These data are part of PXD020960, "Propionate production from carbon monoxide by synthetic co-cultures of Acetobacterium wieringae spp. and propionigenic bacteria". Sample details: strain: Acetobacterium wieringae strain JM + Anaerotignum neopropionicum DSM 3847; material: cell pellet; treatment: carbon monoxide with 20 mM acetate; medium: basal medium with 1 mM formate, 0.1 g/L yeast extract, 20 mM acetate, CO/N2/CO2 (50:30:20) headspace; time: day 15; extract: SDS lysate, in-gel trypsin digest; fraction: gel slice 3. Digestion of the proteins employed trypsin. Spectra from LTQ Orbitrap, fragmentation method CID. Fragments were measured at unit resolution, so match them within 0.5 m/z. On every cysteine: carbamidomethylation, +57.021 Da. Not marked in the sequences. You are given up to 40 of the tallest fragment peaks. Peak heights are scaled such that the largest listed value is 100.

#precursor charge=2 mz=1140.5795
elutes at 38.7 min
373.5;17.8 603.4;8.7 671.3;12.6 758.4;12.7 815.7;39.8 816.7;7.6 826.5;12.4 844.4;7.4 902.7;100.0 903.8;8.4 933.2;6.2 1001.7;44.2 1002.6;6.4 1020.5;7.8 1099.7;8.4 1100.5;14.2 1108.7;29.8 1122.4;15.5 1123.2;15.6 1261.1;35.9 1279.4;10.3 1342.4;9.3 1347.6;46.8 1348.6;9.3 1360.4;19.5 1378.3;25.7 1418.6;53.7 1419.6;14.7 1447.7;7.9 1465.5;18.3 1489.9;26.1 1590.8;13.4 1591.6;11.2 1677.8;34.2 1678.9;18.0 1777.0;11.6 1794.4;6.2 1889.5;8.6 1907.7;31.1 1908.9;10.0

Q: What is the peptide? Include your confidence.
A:
- GIGM[+15.9949]EVSTAASCVVSGSNAIVVR [99%]

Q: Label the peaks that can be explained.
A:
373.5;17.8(y3+) 603.4;8.7(b6+) 671.3;12.6(y6+) 758.4;12.7(y7+) 815.7;39.8(y8+) 816.7;7.6(y8+ isotope) 826.5;12.4(none) 844.4;7.4(b9-H2O+) 902.7;100.0(y9+) 903.8;8.4(y9+ isotope) 933.2;6.2(b10+) 1001.7;44.2(y10+) 1002.6;6.4(y10+ isotope) 1020.5;7.8(b11+) 1099.7;8.4(none) 1100.5;14.2(y11+) 1108.7;29.8(none) 1122.4;15.5(none) 1123.2;15.6(none) 1261.1;35.9(y12+) 1279.4;10.3(b13+) 1342.4;9.3(none) 1347.6;46.8(y13+) 1348.6;9.3(y13+ isotope) 1360.4;19.5(b14-H2O+) 1378.3;25.7(none) 1418.6;53.7(y14+) 1419.6;14.7(y14+ isotope) 1447.7;7.9(b15-H2O+) 1465.5;18.3(b15+) 1489.9;26.1(y15+) 1590.8;13.4(y16+) 1591.6;11.2(b17-H2O+) 1677.8;34.2(y17+) 1678.9;18.0(y17+ isotope) 1777.0;11.6(y18+) 1794.4;6.2(none) 1889.5;8.6(none) 1907.7;31.1(b20+) 1908.9;10.0(b20+ isotope)

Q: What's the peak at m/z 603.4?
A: The signal at m/z 603.4 is annotated b6+: the first 6 residues (GIGMEV), charge 1+.

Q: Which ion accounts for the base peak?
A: The ion at m/z 902.7 is y9+, corresponding to the last 9 residues (SGSNAIVVR), charge 1+.

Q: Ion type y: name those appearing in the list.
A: y3, y6, y7, y8, y9, y10, y11, y12, y13, y14, y15, y16, y17 and y18.

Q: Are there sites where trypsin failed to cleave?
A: No missed cleavages.